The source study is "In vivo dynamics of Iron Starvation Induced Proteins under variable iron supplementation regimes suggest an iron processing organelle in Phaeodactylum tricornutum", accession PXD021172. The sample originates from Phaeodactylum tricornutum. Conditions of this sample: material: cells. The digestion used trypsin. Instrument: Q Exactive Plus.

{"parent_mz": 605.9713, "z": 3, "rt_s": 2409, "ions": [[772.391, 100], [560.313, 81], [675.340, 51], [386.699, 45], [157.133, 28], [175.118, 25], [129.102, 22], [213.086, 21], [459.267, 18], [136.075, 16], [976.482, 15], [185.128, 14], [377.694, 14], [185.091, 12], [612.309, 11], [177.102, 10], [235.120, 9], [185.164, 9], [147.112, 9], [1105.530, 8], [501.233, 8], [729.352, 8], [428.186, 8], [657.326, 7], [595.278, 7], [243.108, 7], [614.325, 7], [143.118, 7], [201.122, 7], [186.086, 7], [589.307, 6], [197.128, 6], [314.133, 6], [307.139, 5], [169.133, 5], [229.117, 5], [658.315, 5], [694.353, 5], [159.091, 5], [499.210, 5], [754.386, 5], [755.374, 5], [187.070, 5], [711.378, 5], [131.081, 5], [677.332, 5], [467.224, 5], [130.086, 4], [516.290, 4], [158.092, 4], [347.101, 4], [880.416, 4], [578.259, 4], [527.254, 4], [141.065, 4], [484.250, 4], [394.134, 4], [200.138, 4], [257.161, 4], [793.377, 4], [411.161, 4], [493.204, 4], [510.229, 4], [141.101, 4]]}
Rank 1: AIANNQVEGFPDTGQVR (0.99)
Modified residues: none
Chemical formula: C77H122N24O27
Explained intensity: 73%
From protein: ABC transporter domain-containing protein (PHATRDRAFT_27838, B7G0T6)
Position in protein: 454-470
Taxon: Phaeodactylum tricornutum
Measured neutral mass: 1814.892 Da
Residues the ladder does not order: A1-I2, A3-N5, G9-F10, G14-V16
Fragment matches: 772.391 (y7); 560.313 (y5); 675.340 (y6); 386.699 (y7^2); 157.133 (a2); 175.118 (y1); 213.086 (internal PD); 459.267 (y4); 976.482 (y9); 185.128 (b2); 377.694 (y7-18^2); 185.091 (internal PD-28); 612.309 (b6); 1105.530 (y10); 428.186 (internal ANNQ); 657.326 (y6-18); 595.278 (b6-17); 243.108 (internal NQ); 201.122 (internal VE-28); 186.086 (internal AN); 314.133 (internal PDT); 229.117 (internal VE); 658.315 (y6-17); 694.353 (b7-17); 499.210 (internal PDTGQ); 754.386 (y7-18); 187.070 (internal EG); 711.378 (b7); 467.224 (b5-17); 158.092 (y1-17); 880.416 (b9-17); 484.250 (b5); 257.161 (y2-17)